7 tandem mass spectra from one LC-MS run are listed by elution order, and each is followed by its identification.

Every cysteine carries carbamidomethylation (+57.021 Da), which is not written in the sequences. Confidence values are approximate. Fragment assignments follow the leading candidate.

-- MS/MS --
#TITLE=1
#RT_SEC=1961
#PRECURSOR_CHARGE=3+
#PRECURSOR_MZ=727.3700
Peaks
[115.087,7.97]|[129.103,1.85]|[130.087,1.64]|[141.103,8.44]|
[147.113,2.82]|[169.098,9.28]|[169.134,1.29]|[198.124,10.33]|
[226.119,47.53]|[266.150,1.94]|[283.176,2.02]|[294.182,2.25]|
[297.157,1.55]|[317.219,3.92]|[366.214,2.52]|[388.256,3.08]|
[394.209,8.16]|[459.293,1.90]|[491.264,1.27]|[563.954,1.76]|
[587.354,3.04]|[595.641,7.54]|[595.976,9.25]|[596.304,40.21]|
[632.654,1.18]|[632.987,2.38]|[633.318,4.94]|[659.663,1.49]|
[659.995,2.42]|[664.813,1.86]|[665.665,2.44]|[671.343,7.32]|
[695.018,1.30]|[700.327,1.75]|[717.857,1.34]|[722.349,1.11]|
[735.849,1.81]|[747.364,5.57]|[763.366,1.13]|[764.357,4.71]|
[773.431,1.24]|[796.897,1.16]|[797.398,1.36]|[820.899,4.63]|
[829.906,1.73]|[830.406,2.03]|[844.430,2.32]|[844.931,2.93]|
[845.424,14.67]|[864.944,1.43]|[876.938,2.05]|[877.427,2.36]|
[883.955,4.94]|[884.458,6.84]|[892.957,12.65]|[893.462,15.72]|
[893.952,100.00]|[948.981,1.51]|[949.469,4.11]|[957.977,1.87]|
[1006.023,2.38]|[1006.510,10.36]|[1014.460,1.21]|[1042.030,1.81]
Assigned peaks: 147.11 -> y1 +K | 317.22 -> y3 +GL | 388.26 -> y4 +A | 459.29 -> y5 +A | 587.35 -> y7 +GA | 294.18 -> y7++ | 747.36 -> y14++ | 796.90 -> y15++ +V | 845.42 -> y16++ +P | 893.95 -> y17++ +P | 957.98 -> y18++ +Q | 1006.51 -> y19++ +P | 671.34 -> y19+++ | 1042.03 -> y20++ +A | 695.02 -> y20+++ | 169.10 -> b2 +PA | 266.15 -> b3 +P | 394.21 -> b4 +Q | 491.26 -> b5 +P | 129.10 -> y1-H2O | 130.09 -> y1-NH3 | 948.98 -> y18-H2O++ | 949.47 -> y18-NH3++ | 141.10 -> a2 | 366.21 -> a4 | 198.12 -> int. PQ-CO | 226.12 -> int. PQ | 297.16 -> int. APQ | 797.40 -> y15++ 13C
Sequence: PAPQPPVPR[Deamidated]PEHCEGAAAGLK (0.90)

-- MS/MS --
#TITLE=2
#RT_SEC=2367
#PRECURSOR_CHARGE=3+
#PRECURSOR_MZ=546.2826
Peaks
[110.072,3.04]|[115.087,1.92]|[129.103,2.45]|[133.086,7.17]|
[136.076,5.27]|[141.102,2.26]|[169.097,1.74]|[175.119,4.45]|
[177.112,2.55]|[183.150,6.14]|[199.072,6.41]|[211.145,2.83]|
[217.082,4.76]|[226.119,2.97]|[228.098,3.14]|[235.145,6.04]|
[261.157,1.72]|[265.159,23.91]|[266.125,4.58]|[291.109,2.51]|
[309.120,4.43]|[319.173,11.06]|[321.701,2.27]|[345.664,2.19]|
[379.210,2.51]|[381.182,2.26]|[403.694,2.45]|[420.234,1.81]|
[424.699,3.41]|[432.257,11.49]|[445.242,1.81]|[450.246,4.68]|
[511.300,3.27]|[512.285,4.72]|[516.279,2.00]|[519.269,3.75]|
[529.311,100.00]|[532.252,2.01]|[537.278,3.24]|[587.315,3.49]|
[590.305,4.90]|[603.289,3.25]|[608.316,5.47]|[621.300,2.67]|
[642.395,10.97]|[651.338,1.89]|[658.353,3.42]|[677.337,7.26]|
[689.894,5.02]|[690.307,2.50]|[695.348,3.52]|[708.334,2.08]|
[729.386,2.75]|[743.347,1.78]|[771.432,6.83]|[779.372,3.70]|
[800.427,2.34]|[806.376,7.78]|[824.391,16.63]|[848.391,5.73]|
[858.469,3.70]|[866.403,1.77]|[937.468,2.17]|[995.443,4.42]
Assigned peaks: 175.12 -> y1 +R | 319.17 -> y3 +GS | 432.26 -> y4 +L | 529.31 -> y5 +P | 265.16 -> y5++ | 642.40 -> y6 +L | 321.70 -> y6++ | 771.43 -> y7 +E | 858.47 -> y8 +S | 309.12 -> b2 +[Acetyl]-EH | 621.30 -> b5 +QLA | 708.33 -> b6 +S | 779.37 -> b7 +A | 866.40 -> b8 +S | 995.44 -> b9 +E | 603.29 -> b11++ +LP | 511.30 -> y5-H2O | 512.29 -> y5-NH3 | 291.11 -> b2-H2O | 532.25 -> b4-H2O | 345.66 -> b6-H2O++ | 381.18 -> b7-H2O++ | 848.39 -> b8-H2O | 424.70 -> b8-H2O++ | 183.15 -> int. LP-CO | 199.07 -> int. SE-H2O | 211.15 -> int. LP | 217.08 -> int. SE | 266.13 -> int. HQ | 379.21 -> int. HQL | 450.25 -> int. HQLA | 110.07 -> imm. H
Sequence: [Acetyl]-EHQLASASELPLGSR (0.99)

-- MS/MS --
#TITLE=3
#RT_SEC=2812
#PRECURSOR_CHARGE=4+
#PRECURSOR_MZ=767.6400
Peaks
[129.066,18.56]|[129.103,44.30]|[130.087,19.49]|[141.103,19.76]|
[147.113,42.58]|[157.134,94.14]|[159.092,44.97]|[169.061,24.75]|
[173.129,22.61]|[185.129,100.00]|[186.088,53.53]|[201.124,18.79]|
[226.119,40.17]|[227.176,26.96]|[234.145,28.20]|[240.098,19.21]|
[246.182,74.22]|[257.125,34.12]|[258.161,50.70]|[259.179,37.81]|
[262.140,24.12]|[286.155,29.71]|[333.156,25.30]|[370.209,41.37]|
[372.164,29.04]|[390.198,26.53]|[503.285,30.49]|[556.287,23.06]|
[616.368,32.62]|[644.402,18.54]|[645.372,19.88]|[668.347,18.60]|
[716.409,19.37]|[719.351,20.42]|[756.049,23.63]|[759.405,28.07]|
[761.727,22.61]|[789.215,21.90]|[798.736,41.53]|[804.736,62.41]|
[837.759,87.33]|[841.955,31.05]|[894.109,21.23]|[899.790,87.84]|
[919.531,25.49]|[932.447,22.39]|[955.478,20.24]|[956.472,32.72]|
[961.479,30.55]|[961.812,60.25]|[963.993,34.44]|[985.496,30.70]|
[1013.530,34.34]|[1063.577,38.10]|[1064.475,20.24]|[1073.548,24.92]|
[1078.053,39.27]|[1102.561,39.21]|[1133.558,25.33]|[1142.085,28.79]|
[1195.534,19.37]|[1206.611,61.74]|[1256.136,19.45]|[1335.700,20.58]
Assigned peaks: 147.11 -> y1 +K | 246.18 -> y2 +V | 644.40 -> y6 | 1073.55 -> y10 | 841.96 -> y15++ | 963.99 -> y17++ +ED | 1013.53 -> y18++ +V | 1078.05 -> y19++ +E | 1142.09 -> y20++ +Q | 761.73 -> y20+++ | 1206.61 -> y21++ +E | 804.74 -> y21+++ | 1256.14 -> y22++ +V | 837.76 -> y22+++ | 899.79 -> y23+++ +W | 961.48 -> y25+++ +GQ | 185.13 -> b2 +LA | 370.21 -> b4 +GQ | 556.29 -> b5 +W | 129.10 -> y1-H2O | 130.09 -> y1-NH3 | 955.48 -> y17-NH3++ | 1133.56 -> y20-NH3++ | 157.13 -> a2 | 129.07 -> int. AG | 186.09 -> int. GQ | 257.13 -> int. AGQ | 258.16 -> int. WV-CO | 286.16 -> int. WV | 372.16 -> int. GQW | 159.09 -> imm. W | 961.81 -> y25+++ 13C
Sequence: LAGQWVEQEVEDRPEVKDENAGVLEVK with an M+1 precursor (0.90)

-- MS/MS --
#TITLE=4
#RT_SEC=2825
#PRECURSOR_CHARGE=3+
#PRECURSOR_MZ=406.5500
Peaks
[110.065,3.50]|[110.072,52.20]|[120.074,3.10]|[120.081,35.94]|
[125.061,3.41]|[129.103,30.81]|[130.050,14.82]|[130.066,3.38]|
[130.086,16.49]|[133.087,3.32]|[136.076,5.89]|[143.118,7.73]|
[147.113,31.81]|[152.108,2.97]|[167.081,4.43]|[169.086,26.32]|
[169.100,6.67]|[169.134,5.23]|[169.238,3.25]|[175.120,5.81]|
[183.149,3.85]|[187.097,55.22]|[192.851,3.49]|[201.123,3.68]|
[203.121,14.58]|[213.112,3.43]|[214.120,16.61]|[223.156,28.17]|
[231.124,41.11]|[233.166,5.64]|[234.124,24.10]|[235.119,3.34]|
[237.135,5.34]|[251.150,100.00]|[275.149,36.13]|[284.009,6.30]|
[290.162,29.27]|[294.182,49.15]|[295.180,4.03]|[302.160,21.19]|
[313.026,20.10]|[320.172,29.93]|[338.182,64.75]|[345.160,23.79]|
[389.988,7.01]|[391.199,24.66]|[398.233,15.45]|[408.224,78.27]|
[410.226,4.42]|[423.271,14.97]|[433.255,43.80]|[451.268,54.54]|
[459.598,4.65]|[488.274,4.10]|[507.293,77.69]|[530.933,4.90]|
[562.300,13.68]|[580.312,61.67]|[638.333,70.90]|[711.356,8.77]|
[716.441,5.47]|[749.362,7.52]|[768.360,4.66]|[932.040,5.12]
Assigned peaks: 147.11 -> y1 +K | 294.18 -> y2 +F | 408.22 -> y3 +N | 507.29 -> y4 +V | 638.33 -> y5 +M | 251.15 -> b2 +HL | 338.18 -> b3 +S | 451.27 -> b4 +L | 580.31 -> b5 +E | 711.36 -> b6 +M | 129.10 -> y1-H2O | 130.09 -> y1-NH3 | 391.20 -> y3-NH3 | 749.36 -> y6-H2O | 320.17 -> b3-H2O | 433.26 -> b4-H2O | 562.30 -> b5-H2O | 223.16 -> a2 | 423.27 -> a4 | 201.12 -> int. LS | 214.12 -> int. VN | 345.16 -> int. MVN | 110.07 -> imm. H | 120.08 -> imm. F
Sequence: HLSLEMVNFK (0.99)

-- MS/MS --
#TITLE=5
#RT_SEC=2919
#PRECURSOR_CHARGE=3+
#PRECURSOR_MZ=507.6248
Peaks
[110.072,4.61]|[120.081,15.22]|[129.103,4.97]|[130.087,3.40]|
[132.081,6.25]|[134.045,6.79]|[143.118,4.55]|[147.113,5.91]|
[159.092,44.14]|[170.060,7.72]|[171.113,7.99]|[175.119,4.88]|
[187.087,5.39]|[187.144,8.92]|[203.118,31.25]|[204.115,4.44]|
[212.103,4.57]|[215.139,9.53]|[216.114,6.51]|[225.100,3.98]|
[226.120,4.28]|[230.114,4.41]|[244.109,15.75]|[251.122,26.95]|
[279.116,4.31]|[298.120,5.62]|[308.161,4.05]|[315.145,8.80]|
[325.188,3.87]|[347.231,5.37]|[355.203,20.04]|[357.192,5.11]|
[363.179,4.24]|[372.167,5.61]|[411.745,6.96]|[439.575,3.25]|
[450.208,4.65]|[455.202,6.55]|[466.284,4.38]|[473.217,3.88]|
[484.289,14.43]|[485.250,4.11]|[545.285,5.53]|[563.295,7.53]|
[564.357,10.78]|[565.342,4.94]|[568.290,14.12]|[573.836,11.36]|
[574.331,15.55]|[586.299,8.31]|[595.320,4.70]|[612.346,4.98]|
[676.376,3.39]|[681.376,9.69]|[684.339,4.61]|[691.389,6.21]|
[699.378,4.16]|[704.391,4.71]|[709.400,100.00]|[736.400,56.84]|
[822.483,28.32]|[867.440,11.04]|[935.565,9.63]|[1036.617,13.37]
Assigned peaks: 147.11 -> y1 +K | 347.23 -> y3 +SL | 484.29 -> y4 +H | 612.35 -> y5 +Q | 709.40 -> y6 +P | 355.20 -> y6++ | 822.48 -> y7 +L | 411.75 -> y7++ | 935.57 -> y8 +I | 1036.62 -> y9 +T | 704.39 -> y12++ +GWQ | 171.11 -> b2 +LG | 357.19 -> b3 +W | 485.25 -> b4 +Q | 586.30 -> b5 +T | 699.38 -> b6 +I | 129.10 -> y1-H2O | 130.09 -> y1-NH3 | 595.32 -> y5-NH3 | 691.39 -> y6-H2O | 573.84 -> y10-H2O++ | 574.33 -> y10-NH3++ | 568.29 -> b5-H2O | 681.38 -> b6-H2O | 143.12 -> a2 | 187.14 -> int. TI-CO | 212.10 -> int. QT-H2O | 215.14 -> int. TI | 216.11 -> int. GW-CO | 225.10 -> int. HS | 226.12 -> int. PQ | 230.11 -> int. QT | 244.11 -> int. GW | 315.15 -> int. WQ | 363.18 -> int. PQH | 372.17 -> int. GWQ | 450.21 -> int. PQHS | 473.22 -> int. GWQT | 563.30 -> int. PQHSL | 110.07 -> imm. H | 159.09 -> imm. W
Sequence: LGWQTILPQHSLK (0.99)

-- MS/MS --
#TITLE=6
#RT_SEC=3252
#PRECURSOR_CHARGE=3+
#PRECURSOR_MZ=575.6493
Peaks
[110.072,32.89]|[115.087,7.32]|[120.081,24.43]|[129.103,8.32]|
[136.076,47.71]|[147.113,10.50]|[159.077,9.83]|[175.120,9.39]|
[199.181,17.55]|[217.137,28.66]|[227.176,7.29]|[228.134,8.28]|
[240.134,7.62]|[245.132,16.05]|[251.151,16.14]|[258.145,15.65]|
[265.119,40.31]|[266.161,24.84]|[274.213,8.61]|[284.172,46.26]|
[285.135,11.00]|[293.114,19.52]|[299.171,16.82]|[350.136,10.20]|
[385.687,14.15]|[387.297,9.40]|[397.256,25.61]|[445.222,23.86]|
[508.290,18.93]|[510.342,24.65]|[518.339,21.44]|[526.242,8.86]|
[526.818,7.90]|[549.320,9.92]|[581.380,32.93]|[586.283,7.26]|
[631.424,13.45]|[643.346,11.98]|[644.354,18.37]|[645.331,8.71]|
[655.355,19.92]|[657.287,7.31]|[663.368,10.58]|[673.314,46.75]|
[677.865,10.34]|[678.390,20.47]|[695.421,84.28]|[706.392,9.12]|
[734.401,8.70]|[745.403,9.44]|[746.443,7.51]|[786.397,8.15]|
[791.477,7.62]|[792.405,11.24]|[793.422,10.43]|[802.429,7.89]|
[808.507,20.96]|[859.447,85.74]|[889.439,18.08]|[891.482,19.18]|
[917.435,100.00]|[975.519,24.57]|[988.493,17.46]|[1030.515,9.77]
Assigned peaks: 147.11 -> y1 +K | 284.17 -> y2 +H | 397.26 -> y3 +I | 510.34 -> y4 +I | 581.38 -> y5 +A | 695.42 -> y6 +N | 808.51 -> y7 +I | 526.82 -> y9++ +PF | 245.13 -> b2 +ML | 586.28 -> b5 +FHG | 673.31 -> b6 +S | 385.69 -> b7++ +P | 917.44 -> b8 +F | 1030.52 -> b9 +I | 129.10 -> y1-H2O | 266.16 -> y2-H2O | 678.39 -> y6-NH3 | 791.48 -> y7-NH3 | 217.14 -> a2 | 889.44 -> a8 | 199.18 -> int. II-CO | 227.18 -> int. II | 228.13 -> int. IN | 251.15 -> int. IH | 285.14 -> int. FH | 299.17 -> int. INA | 110.07 -> imm. H | 120.08 -> imm. F
Sequence: MLFHGSPFINAIIHK (0.99)

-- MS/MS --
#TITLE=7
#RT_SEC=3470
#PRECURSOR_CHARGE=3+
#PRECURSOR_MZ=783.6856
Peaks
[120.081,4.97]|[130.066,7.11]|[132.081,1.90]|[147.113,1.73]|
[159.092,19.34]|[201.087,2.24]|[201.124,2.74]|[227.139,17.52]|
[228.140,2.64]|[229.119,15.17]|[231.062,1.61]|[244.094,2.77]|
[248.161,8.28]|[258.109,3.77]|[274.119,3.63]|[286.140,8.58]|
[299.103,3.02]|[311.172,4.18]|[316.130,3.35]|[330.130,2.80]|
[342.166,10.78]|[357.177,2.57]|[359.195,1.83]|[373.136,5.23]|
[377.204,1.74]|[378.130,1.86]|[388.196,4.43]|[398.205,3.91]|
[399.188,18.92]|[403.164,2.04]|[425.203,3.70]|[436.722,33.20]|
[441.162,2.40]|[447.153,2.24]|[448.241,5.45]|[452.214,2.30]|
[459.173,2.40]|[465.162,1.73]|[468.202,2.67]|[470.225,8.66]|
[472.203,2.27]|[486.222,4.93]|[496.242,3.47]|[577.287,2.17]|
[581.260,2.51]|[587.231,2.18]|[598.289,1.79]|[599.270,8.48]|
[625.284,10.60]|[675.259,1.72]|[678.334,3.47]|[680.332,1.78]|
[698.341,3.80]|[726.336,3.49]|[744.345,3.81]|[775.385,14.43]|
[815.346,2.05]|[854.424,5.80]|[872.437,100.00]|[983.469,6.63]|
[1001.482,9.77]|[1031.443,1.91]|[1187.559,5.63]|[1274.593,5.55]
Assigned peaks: 147.11 -> y1 +K | 248.16 -> y2 +T | 377.20 -> y3 +E | 448.24 -> y4 +A | 577.29 -> y5 +E | 678.33 -> y6 +T | 775.39 -> y7 +P | 388.20 -> y7++ | 872.44 -> y8 +P | 436.72 -> y8++ | 1001.48 -> y9 +E | 1187.56 -> y10 +W | 1274.59 -> y11 +S | 359.20 -> y3-H2O | 854.42 -> y8-H2O | 983.47 -> y9-H2O | 680.33 -> b7-H2O | 201.09 -> int. AE | 201.12 -> int. EV-CO | 229.12 -> int. EV | 231.06 -> int. DD | 258.11 -> int. GAE | 274.12 -> int. SW | 316.13 -> int. WE | 330.13 -> int. VDD | 357.18 -> int. GAEV | 378.13 -> int. DDF | 399.19 -> int. PTEA | 403.16 -> int. SWE | 425.20 -> int. EPPT | 459.17 -> int. EVDD | 465.16 -> int. DDFS | 496.24 -> int. PPTEA | 625.28 -> int. PPTEAE | 120.08 -> imm. F | 159.09 -> imm. W
Sequence: [Carbamyl]-ALNGAEVDDFSWEPPTEAETK (0.99)

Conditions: The sample under study is from Homo sapiens. Proteolysis: trypsin. Note that fragmentation was by HCD.